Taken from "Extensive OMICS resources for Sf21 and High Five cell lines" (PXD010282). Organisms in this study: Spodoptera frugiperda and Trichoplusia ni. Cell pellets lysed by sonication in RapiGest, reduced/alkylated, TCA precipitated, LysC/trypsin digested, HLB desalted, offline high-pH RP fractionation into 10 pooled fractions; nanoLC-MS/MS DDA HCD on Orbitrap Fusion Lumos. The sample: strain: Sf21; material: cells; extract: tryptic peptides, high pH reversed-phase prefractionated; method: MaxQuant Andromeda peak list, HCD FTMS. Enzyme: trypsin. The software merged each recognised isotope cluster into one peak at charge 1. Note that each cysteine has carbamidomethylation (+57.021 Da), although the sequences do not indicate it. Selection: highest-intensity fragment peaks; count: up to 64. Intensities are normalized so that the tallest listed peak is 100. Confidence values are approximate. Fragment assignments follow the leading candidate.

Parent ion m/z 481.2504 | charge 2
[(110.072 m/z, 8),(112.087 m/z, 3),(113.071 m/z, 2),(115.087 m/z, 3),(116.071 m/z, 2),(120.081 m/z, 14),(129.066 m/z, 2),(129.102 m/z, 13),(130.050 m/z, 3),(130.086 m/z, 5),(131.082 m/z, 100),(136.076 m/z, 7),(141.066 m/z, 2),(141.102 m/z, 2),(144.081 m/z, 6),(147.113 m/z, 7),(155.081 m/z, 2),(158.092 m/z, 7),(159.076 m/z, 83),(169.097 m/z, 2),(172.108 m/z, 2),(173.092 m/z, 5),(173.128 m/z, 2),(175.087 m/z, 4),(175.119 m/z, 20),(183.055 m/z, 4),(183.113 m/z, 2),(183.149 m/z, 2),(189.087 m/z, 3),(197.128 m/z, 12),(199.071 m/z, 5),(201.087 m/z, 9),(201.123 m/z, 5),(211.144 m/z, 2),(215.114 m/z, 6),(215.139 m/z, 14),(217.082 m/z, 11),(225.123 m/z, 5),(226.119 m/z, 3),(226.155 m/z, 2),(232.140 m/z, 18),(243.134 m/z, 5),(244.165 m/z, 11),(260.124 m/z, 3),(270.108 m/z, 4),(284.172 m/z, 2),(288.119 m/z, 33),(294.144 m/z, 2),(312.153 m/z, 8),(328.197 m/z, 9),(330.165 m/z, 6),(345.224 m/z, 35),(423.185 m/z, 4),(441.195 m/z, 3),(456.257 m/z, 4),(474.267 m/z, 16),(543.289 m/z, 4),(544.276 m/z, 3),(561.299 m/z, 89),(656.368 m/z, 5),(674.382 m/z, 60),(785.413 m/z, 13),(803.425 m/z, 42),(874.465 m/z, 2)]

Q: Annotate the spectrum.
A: {"y1+ +R": 175.119, "y2+ +G": 232.140, "y3+ +L": 345.224, "y4+ +E": 474.267, "y5+ +S": 561.299, "y6+ +L": 674.382, "y7+ +E": 803.425, "y8+ +A": 874.465, "b2+ +SA": 159.076, "b3+ +E": 288.119, "y1-NH3+": 158.092, "y2-NH3+": 215.114, "y3-NH3+": 328.197, "y4-H2O+": 456.257, "y5-H2O+": 543.289, "y5-NH3+": 544.276, "y6-H2O+": 656.368, "y7-H2O+": 785.413, "b2-H2O+": 141.066, "b3-H2O+": 270.108, "a2+": 131.082, "a3+": 260.124, "internal AE-CO": 173.092, "internal LS-CO": 173.128, "internal LS-H2O": 183.113, "internal SE-CO": 189.087, "internal SE-H2O": 199.071, "internal AE": 201.087, "internal LS": 201.123, "internal EL-CO": 215.139, "internal SE": 217.082, "internal EL-H2O": 225.123, "internal EL": 243.134, "internal ELS-H2O": 312.153, "internal ELS": 330.165, "imm(R-NH3)": 112.087}

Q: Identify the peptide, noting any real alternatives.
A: SAELSELGR
Match confidence: confident

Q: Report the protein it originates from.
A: Nuclear pore complex protein Nup98-Nup96 (LOC118280944, A0A9R0F2A6, Spodoptera frugiperda), residues 1218 to 1226.

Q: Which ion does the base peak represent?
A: Peak at m/z 131.082, assigned a2+: the first 2 residues (SA), charge 1+, minus CO.

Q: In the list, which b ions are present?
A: b2 and b3.

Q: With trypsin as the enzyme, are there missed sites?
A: None.